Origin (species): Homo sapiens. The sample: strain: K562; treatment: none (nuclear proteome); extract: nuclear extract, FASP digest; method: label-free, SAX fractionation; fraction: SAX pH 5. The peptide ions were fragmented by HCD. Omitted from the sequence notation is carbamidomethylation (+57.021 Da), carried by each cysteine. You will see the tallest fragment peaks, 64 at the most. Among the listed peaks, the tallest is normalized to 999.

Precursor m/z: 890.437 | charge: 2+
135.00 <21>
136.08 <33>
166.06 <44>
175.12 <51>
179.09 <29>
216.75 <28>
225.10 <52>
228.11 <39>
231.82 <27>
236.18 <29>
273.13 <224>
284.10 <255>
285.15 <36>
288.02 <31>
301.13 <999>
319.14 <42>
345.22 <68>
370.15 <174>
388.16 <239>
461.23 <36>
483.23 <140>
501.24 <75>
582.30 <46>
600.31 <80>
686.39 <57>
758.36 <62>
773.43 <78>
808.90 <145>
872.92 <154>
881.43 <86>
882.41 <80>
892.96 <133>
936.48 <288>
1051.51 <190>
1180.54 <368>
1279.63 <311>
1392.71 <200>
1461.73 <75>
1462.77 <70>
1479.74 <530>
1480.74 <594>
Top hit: YHSLVEDYSQNVAVR
Estimated confidence: 99%
Mods: none | Formula: C78H118N22O26 | Observed mass: 1778.859 Da | Residues the ladder does not order: Q10-V12, A13-V14
Annotated peaks: 301.13: b2, 1480.74: y13 iso1, 1479.74: y13, 1180.54: y10, 1279.63: y11, 936.48: y8, 388.16: b3, 273.13: a2, 1392.71: y12, 1051.51: y9, 370.15: b3-H2O, 808.90: y14^2+, 483.23: b4-H2O, 881.43: parent-H2O^2+, 600.31: b5, 773.43: y7, 501.24: b4, 1461.73: y13-H2O, 345.22: y3, 686.39: y6, 225.10: internal HS, 175.12: y1, 582.30: b5-H2O, 136.08: Y immonium